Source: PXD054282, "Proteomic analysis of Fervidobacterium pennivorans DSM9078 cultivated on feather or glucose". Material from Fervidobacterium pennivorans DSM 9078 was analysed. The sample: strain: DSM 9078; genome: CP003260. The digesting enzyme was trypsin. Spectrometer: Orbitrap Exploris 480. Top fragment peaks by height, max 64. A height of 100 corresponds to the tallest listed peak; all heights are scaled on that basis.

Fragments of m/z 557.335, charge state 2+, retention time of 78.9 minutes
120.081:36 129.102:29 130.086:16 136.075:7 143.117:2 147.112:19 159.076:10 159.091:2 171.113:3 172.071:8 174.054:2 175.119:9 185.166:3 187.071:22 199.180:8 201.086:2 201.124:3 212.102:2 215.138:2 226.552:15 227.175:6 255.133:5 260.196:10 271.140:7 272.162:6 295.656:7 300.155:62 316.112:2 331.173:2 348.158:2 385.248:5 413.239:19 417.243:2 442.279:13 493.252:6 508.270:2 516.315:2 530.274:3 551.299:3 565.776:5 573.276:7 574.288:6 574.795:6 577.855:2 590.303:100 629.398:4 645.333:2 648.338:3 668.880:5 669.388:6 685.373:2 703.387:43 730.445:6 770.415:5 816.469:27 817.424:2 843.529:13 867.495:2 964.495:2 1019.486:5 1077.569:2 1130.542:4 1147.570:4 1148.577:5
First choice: NGVLTLVLER
Certainty: 0.90
Monoisotopic mass: 1112.6554 Da | Bonds covered: 7 of 9 | Measured neutral mass: 1112.655 Da | Peptide ends: one end was not made by the enzyme
Ions assigned:
172.071  b2+
175.119  y1+
271.140  b3+
417.243  y3+
516.315  y4+
629.398  y5+
730.445  y6+
843.529  y7+